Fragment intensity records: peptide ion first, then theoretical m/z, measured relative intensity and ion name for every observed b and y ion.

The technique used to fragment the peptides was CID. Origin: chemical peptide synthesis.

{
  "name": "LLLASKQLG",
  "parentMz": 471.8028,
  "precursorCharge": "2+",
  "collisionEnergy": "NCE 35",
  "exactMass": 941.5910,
  "ms2": [[189.123, 6, "y(2)"], [227.175, 50, "b(2)"], [317.182, 2, "y(3)"], [340.259, 22, "b(3)"], [358.719, 15, "y(7)^2"], [377.745, 8, "b(7)^2"], [411.297, 16, "b(4)"], [415.261, 2, "y(8)^2"], [434.287, 46, "b(8)^2"], [445.277, 8, "y(4)"], [498.329, 6, "b(5)"], [532.309, 28, "y(5)"], [603.346, 43, "y(6)"], [626.424, 4, "b(6)"], [716.430, 100, "y(7)"], [754.482, 28, "b(7)"], [829.514, 2, "y(8)"]]
}

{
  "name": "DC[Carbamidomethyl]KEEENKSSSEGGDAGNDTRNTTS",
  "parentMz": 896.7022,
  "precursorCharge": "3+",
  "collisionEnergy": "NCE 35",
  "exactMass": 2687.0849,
  "ms2": [[276.065, 4, "b(2)"], [404.160, 4, "b(3)"], [518.736, 3, "y(10)^2"], [533.202, 8, "b(4)"], [560.732, 3, "b(9)^2"], [576.250, 1, "y(11)^2"], [578.289, 5, "y(5)"], [604.248, 1, "b(10)^2"], [633.271, 3, "y(13)^2"], [647.764, 4, "b(11)^2"], [662.245, 12, "b(5)"], [679.337, 67, "y(6)"], [712.286, 12, "b(12)^2"], [740.796, 4, "b(13)^2"], [741.309, 4, "y(15)^2"], [769.307, 20, "b(14)^2"], [784.825, 4, "y(16)^2"], [791.288, 21, "b(6)"], [794.364, 13, "y(7)"], [826.821, 100, "b(15)^2"], [828.341, 48, "y(17)^2"], [862.339, 63, "b(16)^2"], [905.331, 3, "b(7)"], [908.407, 8, "y(8)"], [947.871, 13, "b(18)^2"], [949.410, 33, "y(19)^2"], [965.428, 47, "y(9)"], [1005.385, 67, "b(19)^2"], [1013.931, 12, "y(20)^2"], [1033.426, 11, "b(8)"], [1036.465, 69, "y(10)"], [1055.909, 4, "b(20)^2"], [1078.452, 19, "y(21)^2"], [1120.458, 4, "b(9)"], [1133.959, 37, "b(21)^2"], [1142.973, 37, "y(22)^2"], [1151.492, 12, "y(11)"], [1190.981, 5, "b(22)^2"], [1207.490, 17, "b(10)"], [1208.514, 20, "y(12)"], [1241.505, 7, "b(23)^2"], [1265.535, 24, "y(13)"], [1394.578, 4, "y(14)"], [1423.564, 4, "b(12)"], [1481.610, 1, "y(15)"], [1655.674, 1, "y(17)"]]
}

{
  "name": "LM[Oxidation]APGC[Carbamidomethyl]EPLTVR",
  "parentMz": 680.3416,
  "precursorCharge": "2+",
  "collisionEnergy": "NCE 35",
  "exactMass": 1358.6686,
  "ms2": [[261.127, 20, "b(2)"], [274.187, 2, "y(2)"], [332.164, 31, "b(3)"], [375.235, 4, "y(3)"], [429.217, 1, "b(4)"], [486.238, 2, "b(5)"], [488.319, 1, "y(4)"], [514.763, 29, "y(9)^2"], [550.282, 82, "y(10)^2"], [585.372, 24, "y(5)"], [623.800, 13, "y(11)^2"], [646.269, 5, "b(6)"], [714.414, 8, "y(6)"], [775.311, 10, "b(7)"], [874.445, 4, "y(7)"], [931.467, 7, "y(8)"], [985.448, 4, "b(9)"], [1028.519, 100, "y(9)"], [1086.496, 3, "b(10)"], [1099.556, 41, "y(10)"], [1185.564, 4, "b(11)"]]
}

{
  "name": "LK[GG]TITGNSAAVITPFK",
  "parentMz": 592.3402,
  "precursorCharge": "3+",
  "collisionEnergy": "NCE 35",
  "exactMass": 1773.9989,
  "ms2": [[352.721, 4, "y(6)^2"], [356.229, 6, "b(2)"], [388.239, 4, "y(7)^2"], [391.234, 18, "y(3)"], [421.740, 2, "b(7)^2"], [423.758, 2, "y(8)^2"], [457.277, 7, "b(3)"], [465.256, 15, "b(8)^2"], [467.274, 2, "y(9)^2"], [492.282, 100, "y(4)"], [500.775, 27, "b(9)^2"], [524.295, 1, "y(10)^2"], [536.293, 44, "b(10)^2"], [552.806, 2, "y(11)^2"], [570.361, 6, "b(4)"], [605.366, 55, "y(5)"], [642.370, 36, "b(12)^2"], [671.409, 4, "b(5)"], [692.893, 13, "b(13)^2"], [704.434, 37, "y(6)"], [710.396, 2, "y(14)^2"], [728.430, 2, "b(6)"], [741.420, 2, "b(14)^2"], [775.471, 45, "y(7)"], [814.954, 4, "b(15)^2"], [842.473, 4, "b(7)"], [846.508, 7, "y(8)"], [929.505, 3, "b(8)"], [1000.542, 4, "b(9)"], [1071.579, 3, "b(10)"], [1170.648, 2, "b(11)"]]
}

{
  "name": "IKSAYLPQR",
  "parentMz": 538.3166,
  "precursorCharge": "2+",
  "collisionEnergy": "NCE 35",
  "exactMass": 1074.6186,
  "ms2": [[242.186, 17, "b(2)"], [329.218, 4, "b(3)"], [400.230, 21, "y(3)"], [451.261, 1, "b(8)^2"], [481.775, 20, "y(8)^2"], [513.314, 9, "y(4)"], [563.319, 4, "b(5)"], [676.378, 26, "y(5)"], [747.415, 16, "y(6)"], [834.447, 100, "y(7)"], [901.514, 2, "b(8)"]]
}

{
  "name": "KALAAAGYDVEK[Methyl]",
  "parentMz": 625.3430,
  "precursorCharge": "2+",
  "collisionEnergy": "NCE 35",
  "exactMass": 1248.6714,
  "ms2": [[200.139, 7, "b(2)"], [290.171, 7, "y(2)"], [292.182, 4, "b(7)^2"], [313.223, 7, "b(3)"], [362.679, 2, "y(6)^2"], [373.713, 3, "b(8)^2"], [384.261, 18, "b(4)"], [389.239, 64, "y(3)"], [398.198, 3, "y(7)^2"], [431.227, 2, "b(9)^2"], [433.716, 10, "y(8)^2"], [455.298, 35, "b(5)"], [469.235, 3, "y(9)^2"], [480.761, 2, "b(10)^2"], [504.266, 12, "y(4)"], [525.777, 6, "y(10)^2"], [526.335, 33, "b(6)"], [545.282, 3, "b(11)^2"], [561.295, 16, "y(11)^2"], [583.356, 13, "b(7)"], [667.330, 10, "y(5)"], [724.351, 63, "y(6)"], [746.420, 11, "b(8)"], [795.388, 88, "y(7)"], [861.446, 100, "b(9)"], [866.425, 79, "y(8)"], [960.515, 11, "b(10)"], [1050.547, 74, "y(10)"], [1089.557, 30, "b(11)"], [1121.584, 2, "y(11)"]]
}